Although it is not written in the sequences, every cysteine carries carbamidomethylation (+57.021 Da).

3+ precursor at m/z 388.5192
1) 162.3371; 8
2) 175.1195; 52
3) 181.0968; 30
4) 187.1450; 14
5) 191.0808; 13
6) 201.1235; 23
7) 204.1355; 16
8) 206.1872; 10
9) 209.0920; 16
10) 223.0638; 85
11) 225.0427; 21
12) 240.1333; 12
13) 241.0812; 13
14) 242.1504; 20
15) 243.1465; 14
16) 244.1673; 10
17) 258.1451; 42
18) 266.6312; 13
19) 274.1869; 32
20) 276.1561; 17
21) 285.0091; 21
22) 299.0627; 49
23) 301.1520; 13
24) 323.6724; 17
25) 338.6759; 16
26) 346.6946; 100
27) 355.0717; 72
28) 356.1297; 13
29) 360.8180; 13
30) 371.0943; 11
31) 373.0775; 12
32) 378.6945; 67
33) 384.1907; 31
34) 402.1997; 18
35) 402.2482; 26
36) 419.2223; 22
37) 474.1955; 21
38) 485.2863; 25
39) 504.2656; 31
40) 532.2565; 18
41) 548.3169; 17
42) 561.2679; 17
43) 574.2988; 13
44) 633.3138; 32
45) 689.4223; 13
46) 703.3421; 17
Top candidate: KGDTEEDIEK (prob. 98%)
Mods: none; Matched intensity: 16%; Bonds covered: 5 of 9; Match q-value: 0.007; Observed mass: 1162.536 Da
Assigned peaks: 276.1561 y2, 504.2656 y4, 633.3138 y5, 301.1520 b3, 402.1997 b4, 258.1451 y2-18, 384.1907 b4-18

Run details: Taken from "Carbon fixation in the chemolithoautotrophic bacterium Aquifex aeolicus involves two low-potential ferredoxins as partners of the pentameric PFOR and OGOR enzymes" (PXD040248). The sample was obtained from Aquifex aeolicus. Sample conditions: strain: VF5; material: cells; medium: SME mineral medium with thiosulfate under H2/CO2; time: late exponential phase; extract: total protein extract (5% SDS), S-Trap digestion. Proteins were proteolysed with trypsin. Acquired on Q Exactive with HCD.